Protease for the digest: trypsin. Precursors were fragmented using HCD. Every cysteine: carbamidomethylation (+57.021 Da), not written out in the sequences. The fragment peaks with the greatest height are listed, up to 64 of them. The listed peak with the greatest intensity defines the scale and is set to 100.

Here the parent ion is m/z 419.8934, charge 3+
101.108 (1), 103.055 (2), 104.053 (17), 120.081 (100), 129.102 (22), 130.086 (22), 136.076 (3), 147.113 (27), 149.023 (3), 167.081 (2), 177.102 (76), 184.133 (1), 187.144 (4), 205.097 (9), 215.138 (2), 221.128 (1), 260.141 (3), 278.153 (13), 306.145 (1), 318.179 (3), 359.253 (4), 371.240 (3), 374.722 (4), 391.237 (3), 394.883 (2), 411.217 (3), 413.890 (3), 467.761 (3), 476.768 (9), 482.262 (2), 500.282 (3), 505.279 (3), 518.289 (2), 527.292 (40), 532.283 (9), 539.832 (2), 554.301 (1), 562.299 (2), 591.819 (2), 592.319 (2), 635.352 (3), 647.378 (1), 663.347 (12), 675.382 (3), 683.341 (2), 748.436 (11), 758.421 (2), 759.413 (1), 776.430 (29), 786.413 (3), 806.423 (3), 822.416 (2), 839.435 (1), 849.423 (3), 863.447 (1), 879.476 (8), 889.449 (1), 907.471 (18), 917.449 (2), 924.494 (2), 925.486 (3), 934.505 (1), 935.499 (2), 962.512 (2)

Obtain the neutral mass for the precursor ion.
1256.658 Da, calculated as (m/z − 1.00728) × 3.

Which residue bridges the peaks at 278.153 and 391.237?
Gap: 113.084 | Match: leucine or isoleucine (L/I) | Residue mass: 113.084

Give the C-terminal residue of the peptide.
Residue: lysine (K).

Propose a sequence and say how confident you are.
GFTLREYLMK
Posterior probability: 99%
Other contenders: none in contention

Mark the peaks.
147.11  y1
278.15  y2
391.24  y3
554.30  y4
683.34  y5
476.77  y7^2
318.18  y7^3
527.29  y8^2
205.10  b2
306.15  b3
129.10  y1-18
130.09  y1-17
260.14  y2-18
822.42  y6-17
411.22  y6-18^2
935.50  y7-17
467.76  y7-18^2
518.29  y8-18^2
591.82  y9-18^2
849.42  b7-18
962.51  b8-18
177.10  a2
413.89  prec-18^3
187.14  internal TL-28
215.14  internal TL
371.24  internal TLR
500.28  internal TLRE
562.30  internal LREY
101.11  imm(K)
104.05  imm(M)
120.08  imm(F)
136.08  imm(Y)
592.32  y9-18^2 M+1